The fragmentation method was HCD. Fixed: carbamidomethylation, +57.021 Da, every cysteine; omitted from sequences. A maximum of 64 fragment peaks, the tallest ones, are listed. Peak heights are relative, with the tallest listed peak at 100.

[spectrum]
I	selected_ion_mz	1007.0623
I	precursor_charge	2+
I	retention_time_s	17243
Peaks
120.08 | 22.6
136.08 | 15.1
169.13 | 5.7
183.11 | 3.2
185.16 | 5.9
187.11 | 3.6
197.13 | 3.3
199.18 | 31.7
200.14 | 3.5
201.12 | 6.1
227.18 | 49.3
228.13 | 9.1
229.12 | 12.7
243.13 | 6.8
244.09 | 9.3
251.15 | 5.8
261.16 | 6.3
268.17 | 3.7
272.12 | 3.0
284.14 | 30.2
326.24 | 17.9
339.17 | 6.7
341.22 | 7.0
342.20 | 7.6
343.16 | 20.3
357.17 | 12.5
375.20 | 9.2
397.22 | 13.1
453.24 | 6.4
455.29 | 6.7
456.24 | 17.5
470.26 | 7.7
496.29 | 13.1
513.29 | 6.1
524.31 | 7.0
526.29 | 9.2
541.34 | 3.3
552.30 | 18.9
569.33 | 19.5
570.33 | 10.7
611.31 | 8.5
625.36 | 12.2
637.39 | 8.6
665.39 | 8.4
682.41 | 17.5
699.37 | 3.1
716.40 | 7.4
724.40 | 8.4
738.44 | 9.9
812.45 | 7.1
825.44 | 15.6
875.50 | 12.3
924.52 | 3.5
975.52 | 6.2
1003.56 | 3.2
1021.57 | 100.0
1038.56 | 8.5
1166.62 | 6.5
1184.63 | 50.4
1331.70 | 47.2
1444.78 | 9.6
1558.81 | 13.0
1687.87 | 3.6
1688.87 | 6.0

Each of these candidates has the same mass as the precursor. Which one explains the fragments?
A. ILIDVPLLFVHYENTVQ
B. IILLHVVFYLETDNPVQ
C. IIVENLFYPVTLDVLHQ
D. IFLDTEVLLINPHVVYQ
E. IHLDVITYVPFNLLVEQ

Answer: C
Ion types: b and y; matched: 3 for A, 1 for B, 18 for C, 1 for D and 1 for E.

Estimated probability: 99%
Ion assignments: 284.14 = y2+ +HQ; 397.22 = y3+ +L; 496.29 = y4+ +V; 611.31 = y5+ +D; 724.40 = y6+ +L; 825.44 = y7+ +T; 924.52 = y8+ +V; 1021.57 = y9+ +P; 1184.63 = y10+ +Y; 1331.70 = y11+ +F; 1444.78 = y12+ +L; 1558.81 = y13+ +N; 1687.87 = y14+ +E; 227.18 = b2+ +II; 326.24 = b3+ +V; 455.29 = b4+ +E; 569.33 = b5+ +N; 682.41 = b6+ +L; 1003.56 = y9-H2O+; 1166.62 = y10-H2O+; 552.30 = b5-NH3+; 665.39 = b6-NH3+; 812.45 = b7-NH3+; 975.52 = b8-NH3+; 199.18 = a2+; 541.34 = a5+; 169.13 = int PV-CO; 183.11 = int VT-H2O; 197.13 = int PV; 200.14 = int NL-CO; 201.12 = int VT; 228.13 = int NL; 229.12 = int VE; 244.09 = int EN; 251.15 = int LH; 261.16 = int LF; 339.17 = int ENL-H2O; 342.20 = int IVE; 343.16 = int VEN; 357.17 = int ENL; 375.20 = int NLF; 456.24 = int IVEN; 526.29 = int PVTLD; 625.36 = int PVTLDV; 120.08 = imm. F; 136.08 = imm. Y; 1688.87 = y14+ 13C